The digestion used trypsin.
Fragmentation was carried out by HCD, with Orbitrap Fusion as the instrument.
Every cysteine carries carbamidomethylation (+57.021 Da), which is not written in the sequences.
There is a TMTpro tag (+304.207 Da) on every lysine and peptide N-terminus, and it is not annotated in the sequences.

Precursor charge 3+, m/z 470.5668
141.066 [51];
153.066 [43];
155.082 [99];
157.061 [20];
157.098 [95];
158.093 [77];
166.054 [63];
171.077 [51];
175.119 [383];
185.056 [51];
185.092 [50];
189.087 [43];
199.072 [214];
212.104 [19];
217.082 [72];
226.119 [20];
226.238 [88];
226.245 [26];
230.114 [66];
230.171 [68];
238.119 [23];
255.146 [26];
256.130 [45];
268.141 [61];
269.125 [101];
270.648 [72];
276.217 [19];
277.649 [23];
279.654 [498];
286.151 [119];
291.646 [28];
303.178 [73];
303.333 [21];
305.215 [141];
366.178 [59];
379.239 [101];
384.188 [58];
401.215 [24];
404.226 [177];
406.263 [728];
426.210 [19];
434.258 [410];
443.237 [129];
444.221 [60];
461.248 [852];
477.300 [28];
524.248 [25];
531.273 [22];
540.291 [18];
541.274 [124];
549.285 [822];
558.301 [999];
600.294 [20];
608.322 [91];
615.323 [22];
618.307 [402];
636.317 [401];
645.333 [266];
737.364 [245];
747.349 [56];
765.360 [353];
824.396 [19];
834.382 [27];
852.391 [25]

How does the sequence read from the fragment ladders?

Given a precursor m/z of 470.5668 and a charge of 3+, the neutral mass equals 1408.679 Da.

y series (read from the C-terminus; start 19.018, water plus a proton):
y1 175.119: +156.101 = R
y2 303.178: +128.059 = Q
y3 404.226: +101.048 = T
y4 461.248: +57.022 = G
y5 558.301: +97.053 = P
y6 645.333: +87.032 = S
From the final y ion to the full peptide (MH+): 764.35 = a gap that this step does not resolve

b series from the N-terminal end, starting value H+ (1.007):
b1 434.258: +433.251 = E with the terminal +304.21
b2 549.285: +115.027 = D
b3 636.317: +87.032 = S
b4 765.360: +129.043 = E
b5 852.391: +87.031 = S

Match = EDSESPGTQR, mass (calc.) = 1408.675 Da.

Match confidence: near certain
Fragment assignments:
175.119,y1 +R
303.178,y2 +Q
404.226,y3 +T
461.248,y4 +G
558.301,y5 +P
279.654,y5++
645.333,y6 +S
434.258,b1 +E
549.285,b2 +D
636.317,b3 +S
765.360,b4 +E
852.391,b5 +S
158.093,y1-NH3
286.151,y2-NH3
443.237,y4-H2O
444.221,y4-NH3
540.291,y5-H2O
541.274,y5-NH3
270.648,y5-H2O++
531.273,b2-H2O
618.307,b3-H2O
747.349,b4-H2O
834.382,b5-H2O
406.263,a1
608.322,a3
737.364,a4
824.396,a5
155.082,int. PG
157.098,int. SP-CO
185.092,int. SP
189.087,int. SE-CO
199.072,int. SE-H2O
212.104,int. TQ-H2O
217.082,int. SE
230.114,int. TQ
238.119,int. PGT-H2O
256.130,int. PGT
384.188,int. PGTQ
305.215,intact tag